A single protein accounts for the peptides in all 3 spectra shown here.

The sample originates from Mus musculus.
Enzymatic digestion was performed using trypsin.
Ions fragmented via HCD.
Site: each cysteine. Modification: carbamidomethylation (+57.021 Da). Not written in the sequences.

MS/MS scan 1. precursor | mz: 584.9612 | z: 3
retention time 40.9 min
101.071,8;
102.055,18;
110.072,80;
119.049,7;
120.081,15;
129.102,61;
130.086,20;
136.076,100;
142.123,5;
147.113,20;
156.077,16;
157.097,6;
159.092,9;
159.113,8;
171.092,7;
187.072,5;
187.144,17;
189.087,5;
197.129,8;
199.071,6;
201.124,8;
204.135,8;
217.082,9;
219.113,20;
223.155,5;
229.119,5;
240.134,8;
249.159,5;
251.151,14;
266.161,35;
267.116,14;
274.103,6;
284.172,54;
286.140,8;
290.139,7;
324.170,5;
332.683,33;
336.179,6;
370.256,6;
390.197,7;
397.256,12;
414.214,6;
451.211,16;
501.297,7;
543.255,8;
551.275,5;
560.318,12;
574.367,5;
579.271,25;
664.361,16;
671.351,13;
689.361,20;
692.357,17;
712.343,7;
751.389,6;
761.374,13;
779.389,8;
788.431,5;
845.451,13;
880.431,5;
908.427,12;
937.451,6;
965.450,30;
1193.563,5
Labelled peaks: y1 = 147.11, y2 = 284.17, y3 = 397.26, y4 = 560.32, y5 = 689.36, y6 = 788.43, y7 = 845.45, b3 = 451.21, b4 = 579.27, b4++ = 290.14, b5 = 692.36, b6 = 779.39, b6++ = 390.20, b7 = 908.43, b8 = 965.45, b10 = 1193.56, y1-H2O = 129.10, y1-NH3 = 130.09, y2-H2O = 266.16, y5-H2O = 671.35, y5-H2O++ = 336.18, b6-H2O = 761.37, a2 = 267.12, a4 = 551.28, a5 = 664.36, a6 = 751.39, a7 = 880.43, a8 = 937.45, int. GV = 157.10, int. EG = 187.07, int. SE-CO = 189.09, int. SE-H2O = 199.07, int. IS = 201.12, int. SE = 217.08, int. IH-CO = 223.16, int. VE = 229.12, int. IH = 251.15, int. SEG = 274.10, int. EGV = 286.14, int. YIH = 414.21, int. EYIH = 543.26, Imm-Q = 101.07, Imm-E = 102.06, Imm-H = 110.07, Imm-Y = 136.08
Leading candidate: YMRQISEGVEYIHK
Estimated confidence: 0.99

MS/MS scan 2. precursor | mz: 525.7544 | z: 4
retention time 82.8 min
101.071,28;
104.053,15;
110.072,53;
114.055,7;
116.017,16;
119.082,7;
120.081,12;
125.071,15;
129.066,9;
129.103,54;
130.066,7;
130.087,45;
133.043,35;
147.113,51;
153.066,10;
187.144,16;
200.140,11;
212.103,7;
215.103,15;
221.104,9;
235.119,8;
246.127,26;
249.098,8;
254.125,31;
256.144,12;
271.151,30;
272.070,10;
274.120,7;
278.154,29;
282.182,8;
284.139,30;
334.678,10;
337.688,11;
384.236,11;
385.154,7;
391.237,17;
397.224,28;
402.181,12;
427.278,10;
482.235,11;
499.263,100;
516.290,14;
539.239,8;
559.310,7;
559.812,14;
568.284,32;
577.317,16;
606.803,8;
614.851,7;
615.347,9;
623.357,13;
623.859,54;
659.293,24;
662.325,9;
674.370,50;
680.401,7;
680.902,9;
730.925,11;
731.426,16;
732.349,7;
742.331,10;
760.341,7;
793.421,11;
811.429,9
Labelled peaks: y1 = 147.11, y2 = 278.15, y3 = 391.24, y4 = 577.32, y5 = 674.37, y5++ = 337.69, y6 = 811.43, y9++ = 606.80, b2 = 271.15, b3 = 384.24, b4 = 499.26, b5 = 659.29, b6 = 760.34, y1-H2O = 129.10, y1-NH3 = 130.09, y4-H2O = 559.31, y10-NH3++ = 662.33, b2-NH3 = 254.13, b4-NH3 = 482.24, b6-H2O = 742.33, a6 = 732.35, int. HP = 235.12, int. CL-CO = 246.13, int. PW-CO = 256.14, int. CL = 274.12, int. PW = 284.14, int. PWL = 397.22, int. QCL = 402.18, int. CLQH = 539.24, Imm-Q = 101.07, Imm-M = 104.05, Imm-H = 110.07, Imm-C(cam) = 133.04
Leading candidate: NRLDCTQCLQHPWLMK
Estimated confidence: 0.99

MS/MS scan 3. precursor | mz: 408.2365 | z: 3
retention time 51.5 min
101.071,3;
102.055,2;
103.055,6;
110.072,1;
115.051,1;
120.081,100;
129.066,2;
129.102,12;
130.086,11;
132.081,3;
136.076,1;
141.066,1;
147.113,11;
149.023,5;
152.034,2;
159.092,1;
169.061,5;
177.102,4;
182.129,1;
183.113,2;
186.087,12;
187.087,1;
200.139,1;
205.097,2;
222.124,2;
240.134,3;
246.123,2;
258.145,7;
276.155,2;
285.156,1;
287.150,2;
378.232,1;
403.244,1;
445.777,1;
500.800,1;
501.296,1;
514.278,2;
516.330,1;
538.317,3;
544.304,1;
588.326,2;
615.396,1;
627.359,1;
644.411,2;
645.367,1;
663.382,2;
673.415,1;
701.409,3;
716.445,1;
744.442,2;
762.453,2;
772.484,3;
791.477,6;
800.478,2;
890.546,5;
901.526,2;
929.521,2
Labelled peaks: y1 = 147.11, y2 = 276.16, y5 = 644.41, y6 = 791.48, y7 = 890.55, y7++ = 445.78, y9++ = 538.32, b2 = 205.10, y1-H2O = 129.10, y1-NH3 = 130.09, y2-H2O = 258.15, y8-H2O++ = 500.80, y8-NH3++ = 501.30, b2-H2O = 187.09, a2 = 177.10, int. GQ = 186.09, int. GQV = 285.16, int. VFR = 403.24, int. VFRL = 516.33, Imm-Q = 101.07, Imm-E = 102.06, Imm-F = 120.08
Leading candidate: FGQVFRLVEK
Estimated confidence: 0.99

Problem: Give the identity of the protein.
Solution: Myosin light chain kinase, smooth muscle (Mylk, Q6PDN3).